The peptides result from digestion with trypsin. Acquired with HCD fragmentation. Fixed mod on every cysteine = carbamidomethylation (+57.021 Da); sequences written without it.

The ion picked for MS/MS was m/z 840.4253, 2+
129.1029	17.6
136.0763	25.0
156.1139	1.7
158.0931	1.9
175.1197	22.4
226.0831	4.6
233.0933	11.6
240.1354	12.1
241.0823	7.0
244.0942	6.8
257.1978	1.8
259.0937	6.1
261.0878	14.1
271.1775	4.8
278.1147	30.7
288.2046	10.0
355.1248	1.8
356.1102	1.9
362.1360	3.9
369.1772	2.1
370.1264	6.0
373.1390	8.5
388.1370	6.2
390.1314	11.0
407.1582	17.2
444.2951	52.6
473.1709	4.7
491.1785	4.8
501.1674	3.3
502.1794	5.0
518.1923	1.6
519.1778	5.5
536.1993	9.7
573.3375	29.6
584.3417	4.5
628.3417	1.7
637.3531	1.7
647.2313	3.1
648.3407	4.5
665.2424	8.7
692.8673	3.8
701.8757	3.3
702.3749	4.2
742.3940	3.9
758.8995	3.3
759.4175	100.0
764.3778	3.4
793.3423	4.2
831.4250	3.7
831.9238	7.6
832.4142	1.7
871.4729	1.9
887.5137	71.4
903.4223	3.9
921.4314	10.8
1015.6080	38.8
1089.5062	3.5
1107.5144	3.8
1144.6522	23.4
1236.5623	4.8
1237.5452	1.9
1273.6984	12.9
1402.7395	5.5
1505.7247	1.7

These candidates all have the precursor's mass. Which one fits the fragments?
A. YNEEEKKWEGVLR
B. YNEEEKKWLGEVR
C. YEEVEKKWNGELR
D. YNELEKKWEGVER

Option A.

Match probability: 99%
Interpreted peaks: 136.0763: immonium Y | 158.0931: y1-NH3 | 175.1197: y1 | 226.0831: int NE-H2O | 241.0823: int EE-H2O | 244.0942: int NE | 257.1978: int KK | 259.0937: int EE | 261.0878: b2-NH3 | 271.1775: y2-NH3 | 278.1147: b2 | 288.2046: y2 | 355.1248: int NEE-H2O | 370.1264: int EEE-H2O | 373.1390: int NEE | 388.1370: int EEE | 390.1314: b3-NH3 | 407.1582: b3 | 444.2951: y4 | 502.1794: int NEEE | 518.1923: b4-H2O | 519.1778: b4-NH3 | 536.1993: b4 | 573.3375: y5 | 628.3417: y10-H2O(2+) | 637.3531: y10(2+) | 647.2313: b5-H2O | 665.2424: b5 | 692.8673: y11-H2O(2+) | 701.8757: y11(2+) | 702.3749: y11(2+) M+1 | 742.3940: y6-NH3 | 758.8995: y12(2+) | 759.4175: y6 | 793.3423: b6 | 831.4250: p-H2O(2+) | 887.5137: y7 | 903.4223: b7-H2O | 921.4314: b7 | 1015.6080: y8 | 1089.5062: b8-H2O | 1107.5144: b8 | 1144.6522: y9 | 1236.5623: b9 | 1273.6984: y10 | 1402.7395: y11 | 1505.7247: b12